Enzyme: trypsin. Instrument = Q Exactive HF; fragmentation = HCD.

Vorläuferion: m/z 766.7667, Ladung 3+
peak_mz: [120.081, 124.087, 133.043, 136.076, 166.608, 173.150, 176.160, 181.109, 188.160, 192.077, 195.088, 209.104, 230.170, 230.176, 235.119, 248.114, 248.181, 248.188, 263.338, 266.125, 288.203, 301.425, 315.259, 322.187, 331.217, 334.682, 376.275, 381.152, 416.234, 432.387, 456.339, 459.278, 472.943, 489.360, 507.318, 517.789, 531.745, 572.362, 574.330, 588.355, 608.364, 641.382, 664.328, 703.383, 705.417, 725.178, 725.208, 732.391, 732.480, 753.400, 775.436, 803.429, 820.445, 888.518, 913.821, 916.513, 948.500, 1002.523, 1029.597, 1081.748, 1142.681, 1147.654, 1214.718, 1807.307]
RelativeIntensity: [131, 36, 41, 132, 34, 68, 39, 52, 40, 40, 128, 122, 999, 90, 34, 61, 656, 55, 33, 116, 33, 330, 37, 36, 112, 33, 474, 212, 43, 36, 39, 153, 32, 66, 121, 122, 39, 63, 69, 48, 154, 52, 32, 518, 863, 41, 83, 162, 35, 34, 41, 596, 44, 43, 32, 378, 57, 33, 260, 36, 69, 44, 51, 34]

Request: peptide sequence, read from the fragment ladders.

The precursor at m/z 766.7667, charge 3+, has a neutral mass of 2297.278 Da.

y series | from C-terminus | start H2O + H+ (19.018):
y1 376.275: +357.257 = K(+229.16)
y2 507.318: +131.043 = M
y3 608.364: +101.046 = T
y4 705.417: +97.053 = P
y5 820.445: +115.028 = D
y 948.500: +128.055 = possibly Q, or A + G
MH+ minus the last y ion: 1349.79 = an unassigned stretch

b series, N-terminal residue first, counted from a proton (1.007):
b1 331.217: +330.210 = T with the terminal +229.16
b2 459.278: +128.061 = Q
b3 572.362: +113.084 = L/I
b4 732.391: +160.029 = C(+57.02)
b5 803.429: +71.038 = A
b6 916.513: +113.084 = L/I
b7 1029.597: +113.084 = L/I
b8 1142.681: +113.084 = L/I

From b 1142.681, y 948.500 and the neutral mass: 208.11 = possibly A + H

The steps fix (tmt)-TQLC(cam)ALLL<gap 208.11><gap 128.055>DPTMK(tmt), where a mass stands for residues that they leave open. Any L could be I.

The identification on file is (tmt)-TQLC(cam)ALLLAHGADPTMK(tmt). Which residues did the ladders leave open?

AH accounts for the 208.11 gap (calc. 208.096).
GA accounts for the 128.055 gap (calc. 128.059).
Peptide mass: 2297.264 Da (calculated).

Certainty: 99%
Peak labels:
133.043  imm(C(cam))
181.109  AH-CO internal
195.088  HG internal
209.104  AH internal
230.170  whole tag
266.125  AHG internal
322.187  LAH internal
331.217  b1
376.275  y1
381.152  HGAD internal
459.278  b2
507.318  y2
572.362  b3
608.364  y3
705.417  y4
732.391  b4
775.436  y13-NH3 2+
803.429  b5
820.445  y5
888.518  a6
916.513  b6
948.500  y7
1029.597  b7
1142.681  b8